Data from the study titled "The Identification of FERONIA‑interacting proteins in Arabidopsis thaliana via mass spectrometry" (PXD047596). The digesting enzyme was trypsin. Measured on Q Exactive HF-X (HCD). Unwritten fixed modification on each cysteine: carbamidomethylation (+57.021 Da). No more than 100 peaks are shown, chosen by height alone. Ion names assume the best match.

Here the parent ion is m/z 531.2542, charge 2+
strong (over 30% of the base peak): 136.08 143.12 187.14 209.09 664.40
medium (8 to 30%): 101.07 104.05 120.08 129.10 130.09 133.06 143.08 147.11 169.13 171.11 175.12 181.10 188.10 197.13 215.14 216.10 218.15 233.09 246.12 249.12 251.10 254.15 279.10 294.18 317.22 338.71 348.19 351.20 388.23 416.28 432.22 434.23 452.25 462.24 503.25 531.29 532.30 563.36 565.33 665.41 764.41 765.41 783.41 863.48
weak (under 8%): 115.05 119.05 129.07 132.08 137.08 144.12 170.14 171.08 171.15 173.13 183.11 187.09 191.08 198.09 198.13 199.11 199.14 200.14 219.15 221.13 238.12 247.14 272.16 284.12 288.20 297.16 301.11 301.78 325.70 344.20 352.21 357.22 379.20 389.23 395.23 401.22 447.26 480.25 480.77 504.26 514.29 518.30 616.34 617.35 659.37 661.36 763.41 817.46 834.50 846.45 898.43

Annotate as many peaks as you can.
147.11 is y1 | 294.18 is y2 | 395.23 is y3 | 452.25 is y4 | 565.33 is y5 | 783.41 is y7 | 898.43 is y8 | 279.10 is b2 | 129.10 is y1-H2O | 130.09 is y1-NH3 | 251.10 is a2 | 254.15 is int(LGT-H2O) | 272.16 is int(LGT) | 104.05 is imm M | 120.08 is imm F | 136.08 is imm Y | 137.08 is imm Y 13C

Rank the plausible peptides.
YDSMLGTFK (very strong, 99%)

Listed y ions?
y1, y2, y3, y4, y5, y7 and y8.

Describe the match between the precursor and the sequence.
The calculated m/z is 531.2522, so the error is +3.7 ppm.

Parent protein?
Glyceraldehyde-3-phosphate dehydrogenase GAPB, chloroplastic (GAPB, P25857), residues 128 to 136; it is shared, with other genes numbering 2.